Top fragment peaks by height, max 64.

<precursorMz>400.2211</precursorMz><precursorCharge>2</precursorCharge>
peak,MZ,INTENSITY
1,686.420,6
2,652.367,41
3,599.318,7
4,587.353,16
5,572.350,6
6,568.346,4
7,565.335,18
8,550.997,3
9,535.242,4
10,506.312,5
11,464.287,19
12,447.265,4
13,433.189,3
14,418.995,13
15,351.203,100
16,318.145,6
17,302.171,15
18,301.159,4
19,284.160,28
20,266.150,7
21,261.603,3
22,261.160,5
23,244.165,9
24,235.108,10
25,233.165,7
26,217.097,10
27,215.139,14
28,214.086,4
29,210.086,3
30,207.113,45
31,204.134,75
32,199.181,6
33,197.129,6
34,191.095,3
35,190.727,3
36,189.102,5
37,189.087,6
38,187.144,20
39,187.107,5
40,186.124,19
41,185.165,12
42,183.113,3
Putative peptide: FSTLFGK
Confidence: high, 99%
PTMs: none; Calculated mass: 798.4276 Da; Error: +0.1 ppm; Intensity explained: 78%; Bond coverage: 5 of 6; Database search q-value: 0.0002; Source protein: Glutamate synthase, small subunit, putative (CT0282, Q8KFP0); Position in protein: 190-196; Species: Chlorobaculum tepidum; Stretches of unproven order: G6-K7
Peak annotations: 351.203 [y3] | 204.134 [y2] | 207.113 [a2] | 652.367 [y6] | 284.160 [internal STL-H2O] | 187.144 [internal TL-CO] | 464.287 [y4] | 186.124 [y2-H2O] | 565.335 [y5] | 302.171 [internal STL] | 215.139 [internal TL] | 217.097 [b2-H2O] | 235.108 [b2] | 233.165 [internal LF-CO] | 318.145 [b3-H2O] | 189.087 [internal ST] | 197.129 [internal TL-H2O] | 187.107 [y2-NH3] | 261.160 [internal LF] | 447.265 [y4-NH3]

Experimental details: Sample species: Chlorobaculum tepidum TLS. The sample: material: extracellular sulfur globules; time: 20 hours post incubation. enzyme=trypsin. Precursors were fragmented using HCD.